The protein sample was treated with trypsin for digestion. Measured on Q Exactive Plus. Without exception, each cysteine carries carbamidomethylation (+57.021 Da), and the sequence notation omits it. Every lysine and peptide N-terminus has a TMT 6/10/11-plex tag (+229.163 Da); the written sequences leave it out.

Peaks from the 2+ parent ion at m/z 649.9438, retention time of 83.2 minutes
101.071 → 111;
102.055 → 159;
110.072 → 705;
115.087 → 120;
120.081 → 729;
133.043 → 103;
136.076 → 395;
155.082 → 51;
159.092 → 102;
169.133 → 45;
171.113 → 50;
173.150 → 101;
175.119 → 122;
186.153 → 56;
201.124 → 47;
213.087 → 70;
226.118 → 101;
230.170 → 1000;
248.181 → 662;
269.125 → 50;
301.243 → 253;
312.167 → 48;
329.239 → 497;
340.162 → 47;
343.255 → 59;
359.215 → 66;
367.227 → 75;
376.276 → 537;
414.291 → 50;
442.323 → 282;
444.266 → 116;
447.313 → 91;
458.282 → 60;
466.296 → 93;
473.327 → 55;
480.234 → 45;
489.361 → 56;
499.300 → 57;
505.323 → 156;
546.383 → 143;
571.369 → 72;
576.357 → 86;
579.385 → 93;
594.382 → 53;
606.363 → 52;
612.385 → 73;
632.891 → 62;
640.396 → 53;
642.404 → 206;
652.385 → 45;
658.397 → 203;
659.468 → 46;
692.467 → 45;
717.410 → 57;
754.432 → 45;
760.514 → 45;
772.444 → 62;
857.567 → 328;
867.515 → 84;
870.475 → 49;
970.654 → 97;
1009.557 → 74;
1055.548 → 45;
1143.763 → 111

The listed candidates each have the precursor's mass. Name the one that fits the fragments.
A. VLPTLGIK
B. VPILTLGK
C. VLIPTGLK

Option: A; peptide: VLPTLGIK.

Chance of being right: 99%
Peak labels: y1 +K (376.276), y2 +I (489.361), y3 +G (546.383), y4 +L (659.468), y5 +T (760.514), y6 +P (857.567), y7 +L (970.654), b1 +V (329.239), b2 +L (442.323), a1 (301.243), tag ion (230.170)